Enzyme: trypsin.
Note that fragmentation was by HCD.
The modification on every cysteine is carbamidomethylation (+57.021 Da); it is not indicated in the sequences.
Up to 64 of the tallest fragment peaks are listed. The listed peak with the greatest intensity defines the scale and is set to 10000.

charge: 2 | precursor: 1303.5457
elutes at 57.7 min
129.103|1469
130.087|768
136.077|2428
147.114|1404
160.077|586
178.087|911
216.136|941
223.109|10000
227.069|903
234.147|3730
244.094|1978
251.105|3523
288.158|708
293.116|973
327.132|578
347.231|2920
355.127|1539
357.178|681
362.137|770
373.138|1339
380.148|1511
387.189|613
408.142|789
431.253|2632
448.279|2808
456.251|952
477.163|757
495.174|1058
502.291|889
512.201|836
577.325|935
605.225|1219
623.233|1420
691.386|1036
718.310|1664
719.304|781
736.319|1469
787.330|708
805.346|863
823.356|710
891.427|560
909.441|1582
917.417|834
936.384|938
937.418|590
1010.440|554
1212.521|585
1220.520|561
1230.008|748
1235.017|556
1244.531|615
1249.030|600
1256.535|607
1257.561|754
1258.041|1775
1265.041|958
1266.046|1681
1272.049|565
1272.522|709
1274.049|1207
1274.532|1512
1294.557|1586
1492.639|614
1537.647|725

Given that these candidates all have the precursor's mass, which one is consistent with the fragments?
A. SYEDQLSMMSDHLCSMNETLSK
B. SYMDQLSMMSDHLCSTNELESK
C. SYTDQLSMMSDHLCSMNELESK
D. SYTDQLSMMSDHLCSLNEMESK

A, sequence SYEDQLSMMSDHLCSMNETLSK. Ion matches (b and y): 13 for A, 3 for B, 4 for C and 4 for D.

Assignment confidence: probable
Peak annotations:
ion	m/z
y1-H2O	129.103
y1-NH3	130.087
imm(Y)	136.077
y1	147.114
y2-H2O	216.136
a2	223.109
y2	234.147
internal DQ	244.094
b2	251.105
internal YE	293.116
y3	347.231
internal EDQ-H2O	355.127
internal DQL	357.178
b3-H2O	362.137
internal EDQ	373.138
b3	380.148
internal YED	408.142
y4-NH3	431.253
y4	448.279
b4-H2O	477.163
b4	495.174
y5	577.325
b5-H2O	605.225
b5	623.233
b6-H2O	718.310
b6	736.319
b7-H2O	805.346
b7	823.356
y8-H2O	891.427
y8	909.441
b8-H2O	936.384
parent-H2O 2+	1294.557
b13	1537.647